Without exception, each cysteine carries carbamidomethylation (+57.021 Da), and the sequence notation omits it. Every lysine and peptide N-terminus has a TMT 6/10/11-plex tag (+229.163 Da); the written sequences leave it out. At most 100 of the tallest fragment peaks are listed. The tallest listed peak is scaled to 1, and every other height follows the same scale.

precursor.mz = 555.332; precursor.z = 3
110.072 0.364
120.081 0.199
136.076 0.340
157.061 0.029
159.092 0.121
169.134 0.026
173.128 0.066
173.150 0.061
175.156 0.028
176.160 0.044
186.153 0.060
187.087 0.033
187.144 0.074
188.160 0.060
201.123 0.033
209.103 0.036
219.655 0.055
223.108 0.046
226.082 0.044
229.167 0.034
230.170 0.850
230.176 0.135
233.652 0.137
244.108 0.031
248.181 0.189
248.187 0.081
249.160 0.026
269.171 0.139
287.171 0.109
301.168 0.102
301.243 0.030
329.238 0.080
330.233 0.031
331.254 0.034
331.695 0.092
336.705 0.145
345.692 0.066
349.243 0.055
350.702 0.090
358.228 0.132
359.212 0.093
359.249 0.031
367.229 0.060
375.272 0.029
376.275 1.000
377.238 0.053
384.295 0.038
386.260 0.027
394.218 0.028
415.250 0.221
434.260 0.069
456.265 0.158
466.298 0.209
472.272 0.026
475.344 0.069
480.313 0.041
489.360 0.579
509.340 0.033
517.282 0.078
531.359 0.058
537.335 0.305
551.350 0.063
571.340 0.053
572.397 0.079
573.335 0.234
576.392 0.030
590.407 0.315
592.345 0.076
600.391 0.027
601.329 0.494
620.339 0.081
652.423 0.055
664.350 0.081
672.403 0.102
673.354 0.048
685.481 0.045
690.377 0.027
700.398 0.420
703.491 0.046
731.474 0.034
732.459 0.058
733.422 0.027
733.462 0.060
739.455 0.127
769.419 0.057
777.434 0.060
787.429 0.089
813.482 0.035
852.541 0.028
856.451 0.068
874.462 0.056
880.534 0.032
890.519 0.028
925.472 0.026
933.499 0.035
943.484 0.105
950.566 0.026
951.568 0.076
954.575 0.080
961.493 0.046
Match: QGWVSSSLTLK
Conf.: very high, 99%
Could also be: none
Molecular formula: C70[13C]8H128N16[15N]2O21; Calculated mass: 1662.9711 Da; Explained intensity: 47%; Cleavages seen: 10 of 10; From protein: Basal cell adhesion molecule (BCAM, P50895); Position in protein: 500-510; Protein's organism: Homo sapiens
Labelled peaks:
m/z 159.092: W immonium
m/z 230.170: cleaved tag
m/z 330.233: a1
m/z 358.228: b1
m/z 359.249: y1-NH3
m/z 376.275: y1
m/z 415.250: b2
m/z 489.360: y2
m/z 572.397: y3-H2O
m/z 573.335: a3
m/z 590.407: y3
m/z 601.329: b3
m/z 672.403: a4
m/z 685.481: y4-H2O
m/z 700.398: b4
m/z 703.491: y4
m/z 769.419: b5-H2O
m/z 787.429: b5
m/z 856.451: b6-H2O
m/z 874.462: b6
m/z 933.499: a7
m/z 943.484: b7-H2O
m/z 961.493: b7
Likely co-fragmented peptide: VHAYIISYLK, charge 3, m/z 555.68; its peaks: b2 466.298, b3 537.335, y3 652.423, y4 739.455, b5 813.482, y5 852.541

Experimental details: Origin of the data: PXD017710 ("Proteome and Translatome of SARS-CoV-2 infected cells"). The sample was sourced from Homo sapiens. Conditions of this sample: run type: fraction series; material: cells; fraction: 8. Proteolytic enzyme: trypsin. MS instrument: Q Exactive HF | fragmentation: HCD.